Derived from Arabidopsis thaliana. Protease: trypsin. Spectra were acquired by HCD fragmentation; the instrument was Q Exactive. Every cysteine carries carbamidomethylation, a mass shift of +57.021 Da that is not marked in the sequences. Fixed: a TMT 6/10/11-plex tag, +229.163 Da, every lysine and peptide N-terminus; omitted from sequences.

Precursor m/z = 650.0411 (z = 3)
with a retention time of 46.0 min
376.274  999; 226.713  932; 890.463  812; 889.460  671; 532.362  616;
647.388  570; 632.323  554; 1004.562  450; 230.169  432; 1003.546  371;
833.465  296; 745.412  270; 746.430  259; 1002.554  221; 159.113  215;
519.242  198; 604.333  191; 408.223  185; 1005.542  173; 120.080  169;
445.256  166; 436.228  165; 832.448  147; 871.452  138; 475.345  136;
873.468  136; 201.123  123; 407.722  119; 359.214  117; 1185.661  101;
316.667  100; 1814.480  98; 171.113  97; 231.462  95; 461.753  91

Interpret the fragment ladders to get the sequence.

Precursor at m/z 650.0411 and 3+, hence neutral mass 1947.101 Da.

Take water plus a proton (19.018) as the start and read the y series from the C-terminus:
y1 376.274: +357.256 = K(+229.16)
y2 475.345: +99.071 = V
y3 532.362: +57.017 = G
y4 647.388: +115.026 = D
Final y -> MH+: 1300.72 = an unresolved gap

b series (read from the N-terminus; start 1.007, a proton):
b1 359.214: +358.207 = E with the terminal +229.16
b2 519.242: +160.028 = C(+57.02)
b3 632.323: +113.081 = L/I
b4 745.412: +113.089 = L/I
b5 832.448: +87.036 = S
b6 889.460: +57.012 = G
b7 1002.554: +113.094 = L/I

The complement of y 647.388 lies 299.17 from b 1002.554: a gap (could be L/I + W, in either order)

Partial sequence: ECLLSGL[299.17 Da]DGVK. L stands for leucine or isoleucine, which have the same mass.

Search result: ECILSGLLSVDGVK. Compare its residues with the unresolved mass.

Gap 299.17 -> LSV (299.185)
Calculated mass 1947.112 Da; observed 1947.101 Da.

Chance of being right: 0.99
Assignments: [(376.274, "y1+"), (475.345, "y2+"), (532.362, "y3+"), (647.388, "y4+"), (359.214, "b1+"), (519.242, "b2+"), (632.323, "b3+"), (745.412, "b4+"), (832.448, "b5+"), (889.460, "b6+"), (1002.554, "b7+"), (871.452, "b6-H2O+"), (604.333, "a3+"), (171.113, "internal GL"), (201.123, "internal LS"), (230.169, "tag ion")]